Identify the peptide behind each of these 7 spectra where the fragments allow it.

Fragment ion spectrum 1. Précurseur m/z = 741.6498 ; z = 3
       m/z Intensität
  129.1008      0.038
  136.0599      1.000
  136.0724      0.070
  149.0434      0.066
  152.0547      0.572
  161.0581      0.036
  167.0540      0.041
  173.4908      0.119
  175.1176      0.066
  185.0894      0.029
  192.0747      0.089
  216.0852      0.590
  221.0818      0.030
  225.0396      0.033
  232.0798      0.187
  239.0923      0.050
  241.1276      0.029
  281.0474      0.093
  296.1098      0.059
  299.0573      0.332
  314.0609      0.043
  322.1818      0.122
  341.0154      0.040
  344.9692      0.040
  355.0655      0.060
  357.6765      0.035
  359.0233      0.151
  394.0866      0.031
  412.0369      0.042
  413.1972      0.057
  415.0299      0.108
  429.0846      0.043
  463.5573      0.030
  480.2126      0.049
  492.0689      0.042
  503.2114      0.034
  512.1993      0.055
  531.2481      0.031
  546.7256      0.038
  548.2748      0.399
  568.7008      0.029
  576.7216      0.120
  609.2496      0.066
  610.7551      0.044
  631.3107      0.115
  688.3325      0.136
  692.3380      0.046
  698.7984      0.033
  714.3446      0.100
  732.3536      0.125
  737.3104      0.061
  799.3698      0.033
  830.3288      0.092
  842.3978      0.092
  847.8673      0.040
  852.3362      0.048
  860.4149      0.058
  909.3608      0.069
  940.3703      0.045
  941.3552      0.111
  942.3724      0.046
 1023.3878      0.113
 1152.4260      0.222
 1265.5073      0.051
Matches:
1. VNEHEQDGNELQTT(+79.97)PEFR [highly likely, 95%]
Explained peaks: 175.1176 y1 | 322.1818 y2 | 480.2126 b4 | 512.1993 b9++ | 531.2481 y4-NH3 | 548.2748 y4 | 576.7216 b10++ | 609.2496 b5 | 631.3107 y5-H3PO4 | 732.3536 y6-H3PO4 | 737.3104 b6 | 830.3288 y6 | 852.3362 b7 | 860.4149 y7-H3PO4 | 909.3608 b8 | 940.3703 y7-H2O | 941.3552 y7-NH3 | 942.3724 b16-H2O++ | 1023.3878 b9 | 1152.4260 b10 | 1265.5073 b11

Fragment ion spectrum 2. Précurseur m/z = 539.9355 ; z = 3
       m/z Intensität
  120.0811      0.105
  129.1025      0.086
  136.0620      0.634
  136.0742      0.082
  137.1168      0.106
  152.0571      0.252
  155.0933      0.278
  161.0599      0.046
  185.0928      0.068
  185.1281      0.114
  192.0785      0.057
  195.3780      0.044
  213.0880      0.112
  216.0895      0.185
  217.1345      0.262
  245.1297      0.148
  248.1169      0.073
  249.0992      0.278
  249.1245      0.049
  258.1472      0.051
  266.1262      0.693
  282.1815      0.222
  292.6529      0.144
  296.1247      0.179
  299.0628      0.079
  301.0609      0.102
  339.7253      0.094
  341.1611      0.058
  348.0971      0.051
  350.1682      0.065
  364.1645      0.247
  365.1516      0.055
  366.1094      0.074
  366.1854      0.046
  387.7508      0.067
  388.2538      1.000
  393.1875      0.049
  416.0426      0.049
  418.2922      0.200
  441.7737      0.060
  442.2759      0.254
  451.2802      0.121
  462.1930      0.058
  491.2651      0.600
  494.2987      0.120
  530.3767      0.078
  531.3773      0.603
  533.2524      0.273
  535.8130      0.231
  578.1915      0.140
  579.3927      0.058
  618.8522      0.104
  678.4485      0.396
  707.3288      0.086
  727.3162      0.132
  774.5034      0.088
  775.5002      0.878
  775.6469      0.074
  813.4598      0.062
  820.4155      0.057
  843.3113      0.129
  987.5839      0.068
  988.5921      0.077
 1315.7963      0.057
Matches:
1. HQPST(+79.97)PDPFLK(+8.01)PR(+10.01) [highly likely, 90%]
2. HQPS(+79.97)TPDPFLK(+8.01)PR(+10.01) [less likely, 5%]
Explained peaks (top candidate): 120.0811 immonium F | 185.0928 PS internal | 185.1281 y1 | 213.0880 PD internal | 217.1345 PF-CO internal | 245.1297 PF internal | 248.1169 b2-H2O | 249.0992 b2-NH3 | 266.1262 b2 | 282.1815 y2 | 339.7253 y5++ | 348.0971 PST(+79.97)-H2O internal | 366.1094 PST(+79.97) internal | 388.2538 y6++ | 418.2922 y3 | 494.2987 y8++ | 531.3773 y4 | 533.2524 b5-H3PO4 | 535.8130 y9-H3PO4++ | 578.1915 PST(+79.97)PD internal | 678.4485 y5 | 775.5002 y6 | 843.3113 b7 | 987.5839 y8 | 988.5921 y8 M+1

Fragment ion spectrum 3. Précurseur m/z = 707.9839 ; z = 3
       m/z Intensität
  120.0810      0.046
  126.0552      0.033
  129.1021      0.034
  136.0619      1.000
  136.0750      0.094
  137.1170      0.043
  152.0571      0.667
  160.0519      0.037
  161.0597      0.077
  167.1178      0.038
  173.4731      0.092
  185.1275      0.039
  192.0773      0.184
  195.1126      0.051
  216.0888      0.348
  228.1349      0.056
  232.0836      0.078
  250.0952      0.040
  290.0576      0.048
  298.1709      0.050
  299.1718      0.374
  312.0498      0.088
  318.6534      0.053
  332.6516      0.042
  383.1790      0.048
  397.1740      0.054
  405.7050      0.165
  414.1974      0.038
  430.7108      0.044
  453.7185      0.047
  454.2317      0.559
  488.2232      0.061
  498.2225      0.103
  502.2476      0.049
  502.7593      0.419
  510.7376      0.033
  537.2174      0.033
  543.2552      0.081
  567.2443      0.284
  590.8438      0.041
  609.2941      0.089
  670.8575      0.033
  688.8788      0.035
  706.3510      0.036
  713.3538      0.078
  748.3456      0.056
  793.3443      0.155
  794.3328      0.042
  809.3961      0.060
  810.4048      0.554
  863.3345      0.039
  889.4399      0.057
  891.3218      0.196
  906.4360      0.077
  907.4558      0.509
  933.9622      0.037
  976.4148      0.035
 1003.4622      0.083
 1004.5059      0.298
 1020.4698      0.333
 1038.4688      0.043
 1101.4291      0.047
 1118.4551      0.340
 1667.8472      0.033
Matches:
1. SR(+10.01)EDS(+79.97)PELNPPPGIEDNR(+10.01) [almost certain, 98%]
Explained peaks: 167.1178 y1-H2O | 185.1275 y1 | 195.1126 PP internal | 228.1349 LN internal | 299.1718 y2 | 332.6516 b6-H3PO4++ | 397.1740 y3-NH3 | 405.7050 y7++ | 414.1974 y3 | 453.7185 b8-H3PO4++ | 454.2317 y8++ | 498.2225 b4 | 502.7593 y9++ | 510.7376 b9-H3PO4++ | 543.2552 y4 | 567.2443 b5-H3PO4 | 609.2941 PPGIED internal | 713.3538 y6 | 793.3443 b7-H3PO4 | 810.4048 y7 | 889.4399 y8-H2O | 891.3218 b7 | 906.4360 b8-H3PO4 | 907.4558 y8 | 1004.5059 y9 | 1020.4698 b9-H3PO4 | 1101.4291 b9-NH3 | 1118.4551 b9

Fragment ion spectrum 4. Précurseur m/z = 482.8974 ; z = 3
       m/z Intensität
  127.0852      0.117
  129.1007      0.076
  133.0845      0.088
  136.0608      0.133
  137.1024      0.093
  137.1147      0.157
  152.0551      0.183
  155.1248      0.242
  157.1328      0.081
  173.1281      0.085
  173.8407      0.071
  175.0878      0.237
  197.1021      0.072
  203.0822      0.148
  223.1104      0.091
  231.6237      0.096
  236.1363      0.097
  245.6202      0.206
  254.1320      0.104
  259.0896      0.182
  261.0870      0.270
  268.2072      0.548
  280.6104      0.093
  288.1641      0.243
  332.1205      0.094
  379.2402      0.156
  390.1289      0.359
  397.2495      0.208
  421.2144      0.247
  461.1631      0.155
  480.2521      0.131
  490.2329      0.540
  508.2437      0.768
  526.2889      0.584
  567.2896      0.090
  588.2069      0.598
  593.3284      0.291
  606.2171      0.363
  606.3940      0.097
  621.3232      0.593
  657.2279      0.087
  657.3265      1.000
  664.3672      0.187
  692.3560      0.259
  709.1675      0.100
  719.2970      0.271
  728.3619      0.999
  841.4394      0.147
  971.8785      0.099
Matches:
1. S(+79.97)R(+10.01)QGSLAMEELK(+8.01) [highly likely, 95%]
Explained peaks: 137.1147 y1-H2O | 155.1248 y1 | 175.0878 AM-CO internal | 203.0822 AM internal | 236.1363 b2-H3PO4 | 259.0896 EE internal | 261.0870 ME internal | 268.2072 y2 | 332.1205 AME internal | 379.2402 y3-H2O | 390.1289 MEE internal | 397.2495 y3 | 421.2144 b4-H3PO4 | 461.1631 AMEE internal | 508.2437 b5-H3PO4 | 526.2889 y4 | 588.2069 b5-H2O | 606.2171 b5 | 621.3232 b6-H3PO4 | 657.3265 y5 | 692.3560 b7-H3PO4 | 719.2970 b6 | 728.3619 y6 | 841.4394 y7

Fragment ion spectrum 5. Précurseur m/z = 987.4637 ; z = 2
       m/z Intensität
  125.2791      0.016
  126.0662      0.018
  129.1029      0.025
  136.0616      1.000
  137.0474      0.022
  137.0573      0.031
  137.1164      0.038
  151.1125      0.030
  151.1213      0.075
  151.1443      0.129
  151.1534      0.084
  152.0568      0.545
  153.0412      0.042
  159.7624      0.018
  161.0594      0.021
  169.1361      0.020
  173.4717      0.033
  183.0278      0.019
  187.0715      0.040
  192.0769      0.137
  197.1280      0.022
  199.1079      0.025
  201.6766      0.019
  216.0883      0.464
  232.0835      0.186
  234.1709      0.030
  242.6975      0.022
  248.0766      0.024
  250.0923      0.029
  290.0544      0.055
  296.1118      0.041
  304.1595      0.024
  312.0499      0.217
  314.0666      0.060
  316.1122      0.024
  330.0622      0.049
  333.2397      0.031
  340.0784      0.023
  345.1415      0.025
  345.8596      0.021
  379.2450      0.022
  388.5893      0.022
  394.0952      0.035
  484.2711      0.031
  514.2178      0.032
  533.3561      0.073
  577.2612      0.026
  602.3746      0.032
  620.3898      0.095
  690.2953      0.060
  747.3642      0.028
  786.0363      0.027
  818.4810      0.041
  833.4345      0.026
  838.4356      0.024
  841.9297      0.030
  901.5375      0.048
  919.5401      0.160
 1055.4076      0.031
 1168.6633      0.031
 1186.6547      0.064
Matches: unidentified

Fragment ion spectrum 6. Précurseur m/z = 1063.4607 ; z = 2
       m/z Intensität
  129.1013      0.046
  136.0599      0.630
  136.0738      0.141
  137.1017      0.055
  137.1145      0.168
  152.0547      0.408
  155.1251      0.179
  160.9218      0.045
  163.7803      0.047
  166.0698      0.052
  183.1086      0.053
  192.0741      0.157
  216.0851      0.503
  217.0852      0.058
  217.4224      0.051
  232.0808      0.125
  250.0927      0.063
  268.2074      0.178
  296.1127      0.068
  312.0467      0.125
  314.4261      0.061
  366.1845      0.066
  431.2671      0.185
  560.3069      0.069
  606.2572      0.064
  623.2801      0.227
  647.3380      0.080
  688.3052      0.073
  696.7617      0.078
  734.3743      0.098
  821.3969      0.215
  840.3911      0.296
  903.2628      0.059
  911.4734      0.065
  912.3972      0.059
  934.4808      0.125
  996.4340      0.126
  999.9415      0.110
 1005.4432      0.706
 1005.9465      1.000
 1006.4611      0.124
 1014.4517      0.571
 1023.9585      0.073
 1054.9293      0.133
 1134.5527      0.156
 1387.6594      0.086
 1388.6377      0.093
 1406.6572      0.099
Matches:
1. K(+8.01)DNQESS(+79.97)DAELSSSEYIK(+8.01) [about even, 55%]
2. K(+8.01)DNQES(+79.97)SDAELSSSEYIK(+8.01) [about even, 45%]
Explained peaks (top candidate): 136.0738 immonium Y | 137.1145 y1-H2O | 155.1251 y1 | 268.2074 y2 | 366.1845 b3 | 431.2671 y3 | 560.3069 y4 | 606.2572 b5-NH3 | 623.2801 b5 | 647.3380 y5 | 696.7617 b12++ | 734.3743 y6 | 821.3969 y7 | 934.4808 y8 | 1014.4517 precursor-H3PO4++ | 1054.9293 precursor-NH3++ | 1134.5527 y10

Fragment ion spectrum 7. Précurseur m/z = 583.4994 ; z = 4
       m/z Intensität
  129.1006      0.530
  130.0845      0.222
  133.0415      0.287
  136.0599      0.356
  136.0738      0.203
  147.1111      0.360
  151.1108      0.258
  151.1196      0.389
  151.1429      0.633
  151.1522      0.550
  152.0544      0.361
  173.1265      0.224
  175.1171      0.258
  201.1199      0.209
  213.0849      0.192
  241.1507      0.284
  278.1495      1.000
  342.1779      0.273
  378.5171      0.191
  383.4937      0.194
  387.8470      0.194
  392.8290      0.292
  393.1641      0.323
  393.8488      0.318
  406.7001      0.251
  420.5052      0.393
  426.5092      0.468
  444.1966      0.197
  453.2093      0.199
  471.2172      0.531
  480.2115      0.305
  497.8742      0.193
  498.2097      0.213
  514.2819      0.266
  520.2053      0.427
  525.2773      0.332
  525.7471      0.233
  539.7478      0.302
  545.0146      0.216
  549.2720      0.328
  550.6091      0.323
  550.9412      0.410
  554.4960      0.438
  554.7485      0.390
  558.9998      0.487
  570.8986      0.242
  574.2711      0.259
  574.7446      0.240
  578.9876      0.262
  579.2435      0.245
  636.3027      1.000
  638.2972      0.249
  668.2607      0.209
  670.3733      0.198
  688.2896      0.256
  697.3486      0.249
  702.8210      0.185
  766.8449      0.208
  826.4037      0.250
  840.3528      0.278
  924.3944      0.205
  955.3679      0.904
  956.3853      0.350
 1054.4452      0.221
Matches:
1. RRVS(+79.97)SDEEHTVDSC(+57.02)ISDMK [more likely than not, 75%]
2. RRVSS(+79.97)DEEHTVDSC(+57.02)ISDMK [less likely, 25%]
Explained peaks (top candidate): 129.1006 y1-H2O | 130.0845 y1-NH3 | 133.0415 immonium C(cam) | 147.1111 y1 | 241.1507 b4-H3PO4++ | 278.1495 y2 | 342.1779 b6-H3PO4++ | 392.8290 b9+++ | 393.1641 b9+++ M+1 | 406.7001 b7-H3PO4++ | 426.5092 b10+++ | 453.2093 HTVD internal | 471.2172 b8-H3PO4++ | 480.2115 y4 | 497.8742 b12+++ | 498.2097 b12+++ M+1 | 520.2053 b8++ | 539.7478 b9-H3PO4++ | 558.9998 precursor-H3PO4++++ | 578.9876 precursor-H2O++++ | 579.2435 precursor-NH3++++ | 840.3528 y7 | 955.3679 y8 | 956.3853 y8 M+1 | 1054.4452 y9

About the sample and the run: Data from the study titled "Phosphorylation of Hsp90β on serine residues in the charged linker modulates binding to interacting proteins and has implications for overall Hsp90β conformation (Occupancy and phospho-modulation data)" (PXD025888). The sample was obtained from Homo sapiens. Mass spectrometer: Orbitrap Fusion.